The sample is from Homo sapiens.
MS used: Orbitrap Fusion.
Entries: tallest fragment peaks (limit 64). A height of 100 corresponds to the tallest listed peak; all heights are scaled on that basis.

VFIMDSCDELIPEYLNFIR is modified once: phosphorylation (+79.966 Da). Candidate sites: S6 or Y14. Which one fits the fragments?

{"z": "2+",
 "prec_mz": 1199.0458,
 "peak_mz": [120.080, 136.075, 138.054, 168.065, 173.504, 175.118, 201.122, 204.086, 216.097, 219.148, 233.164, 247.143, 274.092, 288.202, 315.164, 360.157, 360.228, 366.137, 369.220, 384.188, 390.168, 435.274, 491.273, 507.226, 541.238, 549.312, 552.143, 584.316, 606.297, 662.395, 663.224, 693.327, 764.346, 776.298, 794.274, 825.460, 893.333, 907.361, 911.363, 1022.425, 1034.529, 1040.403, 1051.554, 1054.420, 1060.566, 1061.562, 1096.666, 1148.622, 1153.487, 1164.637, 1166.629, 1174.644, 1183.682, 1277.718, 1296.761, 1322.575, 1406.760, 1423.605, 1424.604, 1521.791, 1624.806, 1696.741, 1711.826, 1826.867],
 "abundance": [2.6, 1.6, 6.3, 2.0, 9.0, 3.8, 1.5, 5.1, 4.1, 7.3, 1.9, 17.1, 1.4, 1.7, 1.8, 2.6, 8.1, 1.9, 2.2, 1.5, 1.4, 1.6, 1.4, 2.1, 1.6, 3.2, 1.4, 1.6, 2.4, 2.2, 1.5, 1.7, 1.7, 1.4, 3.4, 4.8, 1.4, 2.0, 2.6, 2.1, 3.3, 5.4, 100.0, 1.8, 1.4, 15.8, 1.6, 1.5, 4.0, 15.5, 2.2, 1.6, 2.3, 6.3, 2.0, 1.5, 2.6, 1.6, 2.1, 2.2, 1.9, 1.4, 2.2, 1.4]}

So it is S6: VFIMDS[Phospho]CDELIPEYLNFIR. Compatible with y8 at 1051.554, y9 at 1164.637 and y10 at 1277.718: S6. Not compatible: Y14.

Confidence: 99%
Fragment assignments: 120.080 (immonium F); 136.075 (immonium Y); 175.118 (y1); 219.148 (a2); 247.143 (b2); 288.202 (y2); 360.157 (internal IMD); 360.228 (b3); 390.168 (internal PEY); 435.274 (y3); 491.273 (b4); 507.226 (internal FIMD); 549.312 (y4); 606.297 (b5); 662.395 (y5); 825.460 (y6); 1034.529 (y8-NH3); 1051.554 (y8); 1164.637 (y9); 1277.718 (y10); 1406.760 (y11); 1521.791 (y12); 1624.806 (y13)